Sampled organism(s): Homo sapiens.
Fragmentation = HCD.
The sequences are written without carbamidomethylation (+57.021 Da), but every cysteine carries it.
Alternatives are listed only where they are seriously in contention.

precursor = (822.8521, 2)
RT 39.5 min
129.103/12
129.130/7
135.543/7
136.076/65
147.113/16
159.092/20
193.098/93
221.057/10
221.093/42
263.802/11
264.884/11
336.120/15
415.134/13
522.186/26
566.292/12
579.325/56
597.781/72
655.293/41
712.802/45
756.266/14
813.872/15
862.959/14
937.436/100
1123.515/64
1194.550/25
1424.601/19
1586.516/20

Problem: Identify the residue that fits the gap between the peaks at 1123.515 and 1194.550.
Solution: A gap of 71.035 fits alanine (A), residue mass 71.037.

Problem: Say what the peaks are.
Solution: 147.113 (y1 +K); 579.325 (y4 +RFE); 937.436 (y7 +DQD); 1123.515 (y8 +W); 1194.550 (y9 +A); 597.781 (y9^2); 655.293 (y10^2 +D); 1424.601 (y11 +D); 712.802 (y11^2); 221.093 (b2 +GY); 336.120 (b3 +D); 522.186 (b5 +DA); 129.103 (y1-H2O); 193.098 (a2); 136.076 (imm Y); 159.092 (imm W)

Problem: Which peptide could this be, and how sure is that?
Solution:
1) GYDDAWDQDRFEK | 99%

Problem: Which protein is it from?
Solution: DNA-directed RNA polymerases I and III subunit RPAC1 (POLR1C, O15160), residues 35 to 47.

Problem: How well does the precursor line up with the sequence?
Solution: Calculated m/z: 822.8499; error: +2.7 ppm.